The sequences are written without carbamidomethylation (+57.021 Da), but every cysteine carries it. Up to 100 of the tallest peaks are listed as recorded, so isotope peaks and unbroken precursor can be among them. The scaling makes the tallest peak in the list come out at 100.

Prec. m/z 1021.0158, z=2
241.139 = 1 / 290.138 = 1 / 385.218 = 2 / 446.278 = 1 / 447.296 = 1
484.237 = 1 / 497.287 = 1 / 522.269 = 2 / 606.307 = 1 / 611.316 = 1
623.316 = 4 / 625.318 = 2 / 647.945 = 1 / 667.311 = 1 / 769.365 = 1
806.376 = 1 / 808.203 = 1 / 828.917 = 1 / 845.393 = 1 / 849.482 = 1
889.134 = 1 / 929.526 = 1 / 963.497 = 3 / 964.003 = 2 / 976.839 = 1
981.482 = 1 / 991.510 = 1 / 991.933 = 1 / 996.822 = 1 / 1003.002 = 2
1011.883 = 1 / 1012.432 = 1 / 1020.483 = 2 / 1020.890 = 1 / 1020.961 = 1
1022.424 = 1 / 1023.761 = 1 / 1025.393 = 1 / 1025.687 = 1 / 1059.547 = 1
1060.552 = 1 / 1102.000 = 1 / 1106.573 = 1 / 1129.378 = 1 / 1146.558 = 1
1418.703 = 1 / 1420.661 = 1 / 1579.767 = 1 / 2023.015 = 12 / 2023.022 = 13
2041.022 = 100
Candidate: DGVLHTPKPDCFLDGITR
Confidence in the match: 60%
Other candidates: -
Observed mass: 2040.017 Da
Matched peaks:
m/z 446.28: y4
m/z 981.48: y8
m/z 1418.70: y12
m/z 828.92: y14++ +HT
m/z 963.50: y17++ +GVL
m/z 522.27: b5
m/z 623.32: b6 +T
m/z 1060.55: b10
m/z 2041.02: precursor
m/z 964.00: y17++ iso1

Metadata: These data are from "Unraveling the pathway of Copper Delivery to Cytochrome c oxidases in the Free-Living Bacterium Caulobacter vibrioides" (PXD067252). The sample is from Caulobacter vibrioides NA1000. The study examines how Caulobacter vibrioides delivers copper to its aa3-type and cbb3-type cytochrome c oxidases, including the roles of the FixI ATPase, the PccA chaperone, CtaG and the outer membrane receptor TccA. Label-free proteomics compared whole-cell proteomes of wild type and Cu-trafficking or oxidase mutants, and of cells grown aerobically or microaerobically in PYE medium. Peptides were generated by digestion with trypsin. Instrument of acquisition: timsTOF Pro.